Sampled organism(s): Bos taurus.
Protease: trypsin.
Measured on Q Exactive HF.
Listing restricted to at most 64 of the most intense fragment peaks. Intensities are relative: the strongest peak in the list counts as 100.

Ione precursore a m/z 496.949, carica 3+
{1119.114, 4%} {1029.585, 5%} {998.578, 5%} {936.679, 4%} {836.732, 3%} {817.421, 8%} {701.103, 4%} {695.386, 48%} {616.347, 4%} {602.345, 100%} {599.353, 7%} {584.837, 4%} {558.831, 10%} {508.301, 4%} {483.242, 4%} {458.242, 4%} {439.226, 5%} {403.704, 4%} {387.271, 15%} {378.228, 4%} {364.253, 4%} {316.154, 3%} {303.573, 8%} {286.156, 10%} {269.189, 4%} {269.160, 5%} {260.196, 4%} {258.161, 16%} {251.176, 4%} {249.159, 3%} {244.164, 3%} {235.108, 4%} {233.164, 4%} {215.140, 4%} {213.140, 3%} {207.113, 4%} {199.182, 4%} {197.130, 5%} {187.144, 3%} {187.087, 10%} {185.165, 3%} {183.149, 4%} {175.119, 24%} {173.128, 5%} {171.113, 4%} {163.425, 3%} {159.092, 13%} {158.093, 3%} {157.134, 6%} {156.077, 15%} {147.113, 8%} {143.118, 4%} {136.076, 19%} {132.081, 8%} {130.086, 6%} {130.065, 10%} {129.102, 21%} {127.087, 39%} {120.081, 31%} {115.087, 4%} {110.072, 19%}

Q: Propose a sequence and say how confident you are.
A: VWSTFLRPDLVR [secure, 99%]

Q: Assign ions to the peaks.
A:
175.119 y1
387.271 y3
599.353 y5
378.228 y6++
508.301 y8++
558.831 y9++
602.345 y10++
695.386 y11++
286.156 b2
158.093 y1-NH3
998.578 y8-NH3
258.161 a2
120.081 imm. F
159.092 imm. W

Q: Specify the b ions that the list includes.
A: b2.

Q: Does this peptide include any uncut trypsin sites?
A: There are none.